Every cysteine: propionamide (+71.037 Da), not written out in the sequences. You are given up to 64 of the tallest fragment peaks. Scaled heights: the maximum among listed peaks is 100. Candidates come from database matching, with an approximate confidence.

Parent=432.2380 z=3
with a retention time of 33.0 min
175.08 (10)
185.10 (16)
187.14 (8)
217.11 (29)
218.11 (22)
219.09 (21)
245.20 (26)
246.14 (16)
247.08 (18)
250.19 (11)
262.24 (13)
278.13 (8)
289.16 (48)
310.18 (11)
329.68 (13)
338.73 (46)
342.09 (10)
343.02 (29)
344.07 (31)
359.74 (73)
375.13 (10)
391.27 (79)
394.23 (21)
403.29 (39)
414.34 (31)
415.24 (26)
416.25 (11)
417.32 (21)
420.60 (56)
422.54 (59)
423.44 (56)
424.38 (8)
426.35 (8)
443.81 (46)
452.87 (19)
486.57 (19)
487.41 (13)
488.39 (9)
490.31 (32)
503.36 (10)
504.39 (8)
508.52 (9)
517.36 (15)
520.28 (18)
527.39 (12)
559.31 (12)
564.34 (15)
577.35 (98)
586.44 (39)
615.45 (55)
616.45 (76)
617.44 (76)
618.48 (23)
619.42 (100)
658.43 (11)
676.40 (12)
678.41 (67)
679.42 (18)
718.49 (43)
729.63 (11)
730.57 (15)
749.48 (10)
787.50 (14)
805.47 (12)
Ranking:
1. KIDYVVSVESR (99%)
Elemental formula: C57H95N15O19; Matched intensity: 41%; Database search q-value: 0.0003; Precursor neutral mass: 1293.692 Da; Stretches of unproven order: K1-I2, D3-Y4
Fragment matches: 175.08 y1 | 245.20 y2-NH3 | 262.24 y2 | 289.16 y5++ | 310.18 b5++ | 338.73 y6++ | 359.74 b6++ | 391.27 y3 | 403.29 b7++ | 426.35 parent-H2O+++ | 452.87 b8++ | 490.31 y4 | 508.52 b9-H2O++ | 517.36 b9++ | 520.28 b4 | 527.39 y9++ | 577.35 y5 | 619.42 b5 | 676.40 y6 | 718.49 b6 | 787.50 b7-H2O | 805.47 b7

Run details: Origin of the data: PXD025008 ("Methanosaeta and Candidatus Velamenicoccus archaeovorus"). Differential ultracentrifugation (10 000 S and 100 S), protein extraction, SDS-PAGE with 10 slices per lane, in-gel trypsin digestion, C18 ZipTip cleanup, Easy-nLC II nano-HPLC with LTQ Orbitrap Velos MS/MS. Sample conditions: run type: fraction series; organism: Methanosaeta and Candidatus Velamenicoccus archaeovorus (enrichment culture); material: cells; medium: methanogenic medium with limonene as carbon source; extract: 10 000 S pellet (10kS cells); fraction: gel slice 10. Cleaved with trypsin. Tandem mass spectra were obtained on LTQ Orbitrap Velos by means of CID fragmentation. Low-resolution MS/MS; allow 0.5 m/z on fragment masses.